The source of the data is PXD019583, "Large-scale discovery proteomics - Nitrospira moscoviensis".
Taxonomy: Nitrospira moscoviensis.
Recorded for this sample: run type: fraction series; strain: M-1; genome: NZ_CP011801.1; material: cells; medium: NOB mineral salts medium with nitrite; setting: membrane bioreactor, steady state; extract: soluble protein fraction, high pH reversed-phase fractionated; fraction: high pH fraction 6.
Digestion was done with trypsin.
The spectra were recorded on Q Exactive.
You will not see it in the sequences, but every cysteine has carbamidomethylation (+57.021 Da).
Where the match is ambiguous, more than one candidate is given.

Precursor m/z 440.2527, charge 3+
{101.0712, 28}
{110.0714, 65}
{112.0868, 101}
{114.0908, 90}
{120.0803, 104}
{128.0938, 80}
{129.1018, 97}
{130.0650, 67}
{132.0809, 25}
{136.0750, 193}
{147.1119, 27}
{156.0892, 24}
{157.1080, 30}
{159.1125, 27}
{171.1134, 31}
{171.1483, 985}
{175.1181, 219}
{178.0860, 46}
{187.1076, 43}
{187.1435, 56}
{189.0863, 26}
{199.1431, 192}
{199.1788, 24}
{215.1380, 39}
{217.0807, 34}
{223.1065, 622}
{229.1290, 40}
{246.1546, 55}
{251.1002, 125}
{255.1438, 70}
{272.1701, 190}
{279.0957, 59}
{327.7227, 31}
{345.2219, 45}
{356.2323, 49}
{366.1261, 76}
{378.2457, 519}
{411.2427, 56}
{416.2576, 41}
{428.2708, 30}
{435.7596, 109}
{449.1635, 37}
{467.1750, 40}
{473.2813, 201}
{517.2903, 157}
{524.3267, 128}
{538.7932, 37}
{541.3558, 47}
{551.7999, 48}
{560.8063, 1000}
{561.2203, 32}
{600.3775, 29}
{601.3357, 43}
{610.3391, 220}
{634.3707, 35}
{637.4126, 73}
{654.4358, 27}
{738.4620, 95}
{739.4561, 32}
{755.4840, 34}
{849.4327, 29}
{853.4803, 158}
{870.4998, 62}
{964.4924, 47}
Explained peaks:
112.0868  imm R-NH3
136.0750  imm Y
157.1080  y1-H2O
159.1125  int(VS-CO)
171.1483  a2
175.1181  y1
187.1076  int(VS)
187.1435  int(TL-CO)
189.0863  int(DT-CO)
199.1431  b2
215.1380  int(TL)
217.0807  int(DT)
223.1065  int(SY-CO)
251.1002  int(SY)
255.1438  y2-NH3
272.1701  y2
279.0957  int(YD)
327.7227  y5(2+)
366.1261  int(SYD)
378.2457  y6(2+)
411.2427  y3-NH3
428.2708  y3
435.7596  y7(2+)
467.1750  int(SYDT)
517.2903  y8(2+)
524.3267  y4-NH3
541.3558  y4
551.7999  y9-H2O(2+)
560.8063  y9(2+)
601.3357  y10-H2O(2+)
610.3391  y10(2+)
637.4126  y5-NH3
654.4358  y5
738.4620  y6-NH3
755.4840  y6
853.4803  y7-NH3
Peptide call: VVSYDTLLRPR, almost certain
Theoretical neutral mass: 1317.7405 Da; Precursor mass error: -3.2 ppm; Explained intensity: 80%; Bonds covered: 10 of 10; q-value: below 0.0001; Organism: Nitrospira moscoviensis; Neutral mass: 1317.736 Da